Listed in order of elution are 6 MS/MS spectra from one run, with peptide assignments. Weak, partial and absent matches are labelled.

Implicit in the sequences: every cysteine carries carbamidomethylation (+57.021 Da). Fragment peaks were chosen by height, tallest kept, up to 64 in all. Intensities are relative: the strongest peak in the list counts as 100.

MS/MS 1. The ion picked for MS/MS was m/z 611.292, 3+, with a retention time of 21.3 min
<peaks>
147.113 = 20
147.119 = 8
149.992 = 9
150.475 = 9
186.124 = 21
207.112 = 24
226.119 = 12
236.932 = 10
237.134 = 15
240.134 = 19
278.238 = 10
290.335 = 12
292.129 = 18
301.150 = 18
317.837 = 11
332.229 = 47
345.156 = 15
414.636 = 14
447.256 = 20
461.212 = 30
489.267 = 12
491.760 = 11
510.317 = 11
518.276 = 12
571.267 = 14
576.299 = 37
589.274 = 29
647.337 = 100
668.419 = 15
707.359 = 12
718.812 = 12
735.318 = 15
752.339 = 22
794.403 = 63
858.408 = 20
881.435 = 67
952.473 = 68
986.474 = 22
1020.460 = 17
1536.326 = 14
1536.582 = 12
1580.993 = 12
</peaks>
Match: KNW[+31.9898]QYQASFAEDGKK
Reliability: probable
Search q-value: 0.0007; Observed mass: 1830.854 Da
Ion assignments:
<peaks>
147.113 = 20 (y1)
147.119 = 8 (?)
149.992 = 9 (?)
150.475 = 9 (?)
186.124 = 21 (internal-GK)
207.112 = 24 (?)
226.119 = 12 (b2-17)
236.932 = 10 (?)
237.134 = 15 (?)
240.134 = 19 (?)
278.238 = 10 (?)
290.335 = 12 (?)
292.129 = 18 (internal-QY)
301.150 = 18 (internal-DGK)
317.837 = 11 (?)
332.229 = 47 (y3)
345.156 = 15 (?)
414.636 = 14 (?)
447.256 = 20 (y4)
461.212 = 30 (b3)
489.267 = 12 (?)
491.760 = 11 (?)
510.317 = 11 (?)
518.276 = 12 (?)
571.267 = 14 (b4-18)
576.299 = 37 (y5)
589.274 = 29 (b4)
647.337 = 100 (y6)
668.419 = 15 (?)
707.359 = 12 (?)
718.812 = 12 (?)
735.318 = 15 (?)
752.339 = 22 (b5)
794.403 = 63 (y7)
858.408 = 20 (?)
881.435 = 67 (y8)
952.473 = 68 (y9)
986.474 = 22 (?)
1020.460 = 17 (b8-18)
1536.326 = 14 (?)
1536.582 = 12 (?)
1580.993 = 12 (?)
</peaks>

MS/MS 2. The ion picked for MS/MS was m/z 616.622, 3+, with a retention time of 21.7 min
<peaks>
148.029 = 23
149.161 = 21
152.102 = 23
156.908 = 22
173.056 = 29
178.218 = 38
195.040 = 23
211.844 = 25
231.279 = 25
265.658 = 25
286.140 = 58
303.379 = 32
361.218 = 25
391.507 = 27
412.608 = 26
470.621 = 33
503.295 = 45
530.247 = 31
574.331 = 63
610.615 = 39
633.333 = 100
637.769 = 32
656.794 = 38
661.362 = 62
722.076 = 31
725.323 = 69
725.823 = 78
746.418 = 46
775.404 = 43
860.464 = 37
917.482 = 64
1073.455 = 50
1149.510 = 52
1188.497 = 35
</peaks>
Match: N[+0.9840]GLIHYDSGDNSANNKK
Reliability: secure
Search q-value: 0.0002; Observed mass: 1846.844 Da
Ion assignments:
<peaks>
148.029 = 23 (?)
149.161 = 21 (?)
152.102 = 23 (?)
156.908 = 22 (?)
173.056 = 29 (b2)
178.218 = 38 (?)
195.040 = 23 (?)
211.844 = 25 (?)
231.279 = 25 (?)
265.658 = 25 (?)
286.140 = 58 (b3)
303.379 = 32 (?)
361.218 = 25 (?)
391.507 = 27 (?)
412.608 = 26 (?)
470.621 = 33 (?)
503.295 = 45 (y4)
530.247 = 31 (?)
574.331 = 63 (y5)
610.615 = 39 (prec-18^3)
633.333 = 100 (?)
637.769 = 32 (b12^2)
656.794 = 38 (y12^2)
661.362 = 62 (y6)
722.076 = 31 (?)
725.323 = 69 (y13^2)
725.823 = 78 (y13^2 isotope)
746.418 = 46 (?)
775.404 = 43 (y7)
860.464 = 37 (?)
917.482 = 64 (?)
1073.455 = 50 (b10)
1149.510 = 52 (y11)
1188.497 = 35 (?)
</peaks>

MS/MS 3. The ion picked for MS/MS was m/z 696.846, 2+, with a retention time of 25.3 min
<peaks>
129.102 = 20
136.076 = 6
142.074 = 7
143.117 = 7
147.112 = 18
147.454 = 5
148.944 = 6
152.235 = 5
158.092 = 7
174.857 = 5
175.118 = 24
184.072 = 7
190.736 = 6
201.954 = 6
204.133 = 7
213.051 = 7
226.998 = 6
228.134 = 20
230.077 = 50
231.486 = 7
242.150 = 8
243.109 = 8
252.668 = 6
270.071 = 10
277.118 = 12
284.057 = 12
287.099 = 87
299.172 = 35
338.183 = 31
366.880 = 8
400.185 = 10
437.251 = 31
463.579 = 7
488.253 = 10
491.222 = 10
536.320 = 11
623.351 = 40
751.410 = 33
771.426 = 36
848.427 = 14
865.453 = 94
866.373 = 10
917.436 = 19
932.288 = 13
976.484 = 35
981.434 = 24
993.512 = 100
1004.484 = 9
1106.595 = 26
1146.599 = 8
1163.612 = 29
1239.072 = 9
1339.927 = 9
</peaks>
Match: NN[+0.9840]GLQNQSVVYR
Reliability: favoured
Other possibilities: N[+0.9840]NGLQNQSVVYR (outside chance)
Positional isomers that this scan does not fully resolve.
Observed mass: 1391.677 Da
Ion assignments for the first candidate:
<peaks>
129.102 = 20 (?)
136.076 = 6 (Y immonium)
142.074 = 7 (?)
143.117 = 7 (?)
147.112 = 18 (?)
147.454 = 5 (?)
148.944 = 6 (?)
152.235 = 5 (?)
158.092 = 7 (y1-17)
174.857 = 5 (?)
175.118 = 24 (y1)
184.072 = 7 (?)
190.736 = 6 (?)
201.954 = 6 (?)
204.133 = 7 (?)
213.051 = 7 (b2-17)
226.998 = 6 (?)
228.134 = 20 (?)
230.077 = 50 (b2)
231.486 = 7 (?)
242.150 = 8 (internal-LQ)
243.109 = 8 (internal-QN)
252.668 = 6 (?)
270.071 = 10 (b3-17)
277.118 = 12 (?)
284.057 = 12 (?)
287.099 = 87 (b3)
299.172 = 35 (internal-GLQ)
338.183 = 31 (y2)
366.880 = 8 (?)
400.185 = 10 (b4)
437.251 = 31 (y3)
463.579 = 7 (?)
488.253 = 10 (y8-18^2)
491.222 = 10 (?)
536.320 = 11 (y4)
623.351 = 40 (y5)
751.410 = 33 (y6)
771.426 = 36 (?)
848.427 = 14 (y7-17)
865.453 = 94 (y7)
866.373 = 10 (?)
917.436 = 19 (?)
932.288 = 13 (?)
976.484 = 35 (y8-17)
981.434 = 24 (?)
993.512 = 100 (y8)
1004.484 = 9 (?)
1106.595 = 26 (y9)
1146.599 = 8 (y10-17)
1163.612 = 29 (y10)
1239.072 = 9 (?)
1339.927 = 9 (?)
</peaks>

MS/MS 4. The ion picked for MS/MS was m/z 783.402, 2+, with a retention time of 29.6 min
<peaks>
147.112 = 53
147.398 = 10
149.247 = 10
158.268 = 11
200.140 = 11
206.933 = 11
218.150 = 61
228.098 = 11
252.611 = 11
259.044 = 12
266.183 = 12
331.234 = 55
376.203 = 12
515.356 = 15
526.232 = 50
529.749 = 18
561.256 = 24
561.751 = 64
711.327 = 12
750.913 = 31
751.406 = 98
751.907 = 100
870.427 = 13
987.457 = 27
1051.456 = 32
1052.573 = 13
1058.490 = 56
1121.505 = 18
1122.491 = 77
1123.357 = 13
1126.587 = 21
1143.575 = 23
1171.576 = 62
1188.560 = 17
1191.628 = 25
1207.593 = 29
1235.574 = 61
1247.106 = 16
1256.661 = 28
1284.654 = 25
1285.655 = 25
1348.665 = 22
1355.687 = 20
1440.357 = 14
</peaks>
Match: AM[+15.9949]RPSETFN[+0.9840]AIIAK
Reliability: favoured
Observed mass: 1564.789 Da
Ion assignments:
<peaks>
147.112 = 53 (y1)
147.398 = 10 (?)
149.247 = 10 (?)
158.268 = 11 (?)
200.140 = 11 (y2-18)
206.933 = 11 (?)
218.150 = 61 (y2)
228.098 = 11 (?)
252.611 = 11 (?)
259.044 = 12 (?)
266.183 = 12 (?)
331.234 = 55 (y3)
376.203 = 12 (?)
515.356 = 15 (y5)
526.232 = 50 (b9^2)
529.749 = 18 (?)
561.256 = 24 (?)
561.751 = 64 (b10^2)
711.327 = 12 (?)
750.913 = 31 (?)
751.406 = 98 (prec-64^2)
751.907 = 100 (prec-64^2 isotope)
870.427 = 13 (?)
987.457 = 27 (b9-64)
1051.456 = 32 (b9)
1052.573 = 13 (?)
1058.490 = 56 (b10-64)
1121.505 = 18 (?)
1122.491 = 77 (b10)
1123.357 = 13 (?)
1126.587 = 21 (?)
1143.575 = 23 (?)
1171.576 = 62 (b11-64)
1188.560 = 17 (?)
1191.628 = 25 (y11)
1207.593 = 29 (?)
1235.574 = 61 (b11)
1247.106 = 16 (?)
1256.661 = 28 (?)
1284.654 = 25 (b12-64)
1285.655 = 25 (b12-64 isotope)
1348.665 = 22 (b12)
1355.687 = 20 (?)
1440.357 = 14 (?)
</peaks>

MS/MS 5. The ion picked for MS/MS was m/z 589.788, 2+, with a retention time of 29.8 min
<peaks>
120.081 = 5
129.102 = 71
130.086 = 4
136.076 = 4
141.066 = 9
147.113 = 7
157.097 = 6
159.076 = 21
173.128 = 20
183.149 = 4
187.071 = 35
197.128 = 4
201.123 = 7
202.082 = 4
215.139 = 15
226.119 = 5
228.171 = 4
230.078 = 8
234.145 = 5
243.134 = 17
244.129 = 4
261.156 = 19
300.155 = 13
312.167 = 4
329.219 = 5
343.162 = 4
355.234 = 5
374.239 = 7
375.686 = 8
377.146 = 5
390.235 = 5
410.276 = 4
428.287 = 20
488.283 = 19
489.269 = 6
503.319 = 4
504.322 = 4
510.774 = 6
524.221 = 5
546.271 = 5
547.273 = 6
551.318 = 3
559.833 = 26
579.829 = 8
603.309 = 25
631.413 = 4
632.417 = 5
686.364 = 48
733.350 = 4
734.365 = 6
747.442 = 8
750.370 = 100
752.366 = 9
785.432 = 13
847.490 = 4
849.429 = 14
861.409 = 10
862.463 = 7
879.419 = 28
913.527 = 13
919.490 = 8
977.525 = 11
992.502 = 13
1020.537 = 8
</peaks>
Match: GELEFN[+0.9840]NINK
Reliability: uncertain
Other possibilities: GELEFNN[+0.9840]INK (uncertain)
Positional isomers that this scan does not fully resolve.
Observed mass: 1177.561 Da
Ion assignments for the first candidate:
<peaks>
120.081 = 5 (F immonium)
129.102 = 71 (y1-18)
130.086 = 4 (y1-17)
136.076 = 4 (?)
141.066 = 9 (?)
147.113 = 7 (y1)
157.097 = 6 (?)
159.076 = 21 (a2)
173.128 = 20 (?)
183.149 = 4 (?)
187.071 = 35 (b2)
197.128 = 4 (?)
201.123 = 7 (?)
202.082 = 4 (internal-N[+0.9840]N-28)
215.139 = 15 (internal-EL-28)
226.119 = 5 (?)
228.171 = 4 (?)
230.078 = 8 (internal-N[+0.9840]N)
234.145 = 5 (?)
243.134 = 17 (internal-EL)
244.129 = 4 (y2-17)
261.156 = 19 (y2)
300.155 = 13 (b3)
312.167 = 4 (?)
329.219 = 5 (?)
343.162 = 4 (internal-N[+0.9840]NI)
355.234 = 5 (?)
374.239 = 7 (y3)
375.686 = 8 (?)
377.146 = 5 (internal-FN[+0.9840]N)
390.235 = 5 (?)
410.276 = 4 (?)
428.287 = 20 (?)
488.283 = 19 (y4)
489.269 = 6 (?)
503.319 = 4 (?)
504.322 = 4 (?)
510.774 = 6 (?)
524.221 = 5 (?)
546.271 = 5 (?)
547.273 = 6 (?)
551.318 = 3 (?)
559.833 = 26 (?)
579.829 = 8 (?)
603.309 = 25 (y5)
631.413 = 4 (?)
632.417 = 5 (?)
686.364 = 48 (?)
733.350 = 4 (y6-17)
734.365 = 6 (?)
747.442 = 8 (?)
750.370 = 100 (?)
752.366 = 9 (?)
785.432 = 13 (?)
847.490 = 4 (?)
849.429 = 14 (?)
861.409 = 10 (y7-18)
862.463 = 7 (?)
879.419 = 28 (y7)
913.527 = 13 (?)
919.490 = 8 (?)
977.525 = 11 (?)
992.502 = 13 (y8)
1020.537 = 8 (?)
</peaks>

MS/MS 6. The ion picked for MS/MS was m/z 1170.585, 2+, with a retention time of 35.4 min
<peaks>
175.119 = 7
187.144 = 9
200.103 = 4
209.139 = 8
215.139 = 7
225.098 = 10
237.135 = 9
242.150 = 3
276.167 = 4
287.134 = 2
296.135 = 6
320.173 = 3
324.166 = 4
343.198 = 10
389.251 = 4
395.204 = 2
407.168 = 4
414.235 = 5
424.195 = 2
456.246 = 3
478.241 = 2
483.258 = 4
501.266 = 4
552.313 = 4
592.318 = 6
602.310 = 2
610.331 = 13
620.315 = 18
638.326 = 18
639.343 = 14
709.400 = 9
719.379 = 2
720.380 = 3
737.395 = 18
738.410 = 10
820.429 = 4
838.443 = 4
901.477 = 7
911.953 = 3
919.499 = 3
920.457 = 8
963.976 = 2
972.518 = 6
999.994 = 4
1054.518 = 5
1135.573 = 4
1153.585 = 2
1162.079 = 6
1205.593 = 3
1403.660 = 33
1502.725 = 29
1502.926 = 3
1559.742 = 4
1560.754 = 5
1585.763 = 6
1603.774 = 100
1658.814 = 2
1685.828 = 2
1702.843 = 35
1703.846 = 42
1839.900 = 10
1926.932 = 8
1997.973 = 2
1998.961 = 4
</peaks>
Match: TLQASHVTVNGN[-17.0265]YAYVSYITR
Reliability: uncertain
Other possibilities: TLQASHVTVN[-17.0265]GNYAYVSYITR (outside chance)
Positional isomers that this scan does not fully resolve.
Observed mass: 2339.155 Da
Ion assignments for the first candidate:
<peaks>
175.119 = 7 (y1)
187.144 = 9 (a2)
200.103 = 4 (internal-QA)
209.139 = 8 (internal-HV-28)
215.139 = 7 (b2)
225.098 = 10 (internal-SH)
237.135 = 9 (internal-HV)
242.150 = 3 (internal-LQ)
276.167 = 4 (y2)
287.134 = 2 (internal-QAS)
296.135 = 6 (internal-ASH)
320.173 = 3 (?)
324.166 = 4 (internal-SHV)
343.198 = 10 (b3)
389.251 = 4 (y3)
395.204 = 2 (internal-ASHV)
407.168 = 4 (?)
414.235 = 5 (b4)
424.195 = 2 (internal-QASH)
456.246 = 3 (?)
478.241 = 2 (?)
483.258 = 4 (b5-18)
501.266 = 4 (b5)
552.313 = 4 (y4)
592.318 = 6 (?)
602.310 = 2 (?)
610.331 = 13 (a6)
620.315 = 18 (b6-18)
638.326 = 18 (b6)
639.343 = 14 (y5)
709.400 = 9 (a7)
719.379 = 2 (b7-18)
720.380 = 3 (?)
737.395 = 18 (b7)
738.410 = 10 (y6)
820.429 = 4 (b8-18)
838.443 = 4 (b8)
901.477 = 7 (y7)
911.953 = 3 (?)
919.499 = 3 (b9-18)
920.457 = 8 (y16^2)
963.976 = 2 (y17^2)
972.518 = 6 (y8)
999.994 = 4 (?)
1054.518 = 5 (y19-18^2)
1135.573 = 4 (y9)
1153.585 = 2 (?)
1162.079 = 6 (prec-17^2)
1205.593 = 3 (b12)
1403.660 = 33 (y12)
1502.725 = 29 (y13)
1502.926 = 3 (?)
1559.742 = 4 (?)
1560.754 = 5 (?)
1585.763 = 6 (y14-18)
1603.774 = 100 (y14)
1658.814 = 2 (?)
1685.828 = 2 (y15-17)
1702.843 = 35 (y15)
1703.846 = 42 (y15 isotope)
1839.900 = 10 (y16)
1926.932 = 8 (y17)
1997.973 = 2 (y18)
1998.961 = 4 (y18 isotope)
</peaks>

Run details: The specimen is from Flavobacterium johnsoniae UW101. Conditions of this sample: strain: UW101; extract: SDS-PAGE gel bands, trypsin digest. Proteins were subjected to digestion with trypsin. What were the spectra measured on? Orbitrap Fusion Lumos.